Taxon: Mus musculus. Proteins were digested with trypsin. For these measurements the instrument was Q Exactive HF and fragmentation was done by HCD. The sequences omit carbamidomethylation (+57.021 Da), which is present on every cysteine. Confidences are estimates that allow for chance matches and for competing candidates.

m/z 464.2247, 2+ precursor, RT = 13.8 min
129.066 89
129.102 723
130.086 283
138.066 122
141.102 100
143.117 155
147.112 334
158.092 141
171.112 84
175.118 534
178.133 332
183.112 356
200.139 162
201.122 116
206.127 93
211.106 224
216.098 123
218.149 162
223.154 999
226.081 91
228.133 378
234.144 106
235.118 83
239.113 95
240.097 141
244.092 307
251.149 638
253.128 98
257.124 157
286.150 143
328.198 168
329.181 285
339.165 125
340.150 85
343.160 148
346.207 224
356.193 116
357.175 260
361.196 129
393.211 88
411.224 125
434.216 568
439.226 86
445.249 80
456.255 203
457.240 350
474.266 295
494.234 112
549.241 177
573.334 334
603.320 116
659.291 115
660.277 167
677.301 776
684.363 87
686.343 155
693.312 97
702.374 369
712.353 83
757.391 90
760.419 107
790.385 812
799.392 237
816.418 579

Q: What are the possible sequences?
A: HLQDMQR, very strong

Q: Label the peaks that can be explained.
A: 223.154 a2; 790.385 y6; 677.301 y5; 251.149 b2; 434.216 y3; 175.118 y1; 357.175 LQD internal; 549.241 y4; 660.277 y5-NH3; 286.150 y2-NH3; 158.092 y1-NH3; 361.196 b3-H2O; 659.291 y5-H2O; 494.234 b4

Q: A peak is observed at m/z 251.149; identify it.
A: At m/z 251.149: b2, corresponding to the first 2 residues (HL), charge 1+.

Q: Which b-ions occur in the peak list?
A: b2 and b4.

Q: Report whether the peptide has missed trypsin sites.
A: Zero.

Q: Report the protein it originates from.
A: HAUS augmin-like complex subunit 5 (Haus5, Q9D786), residues 156 to 162.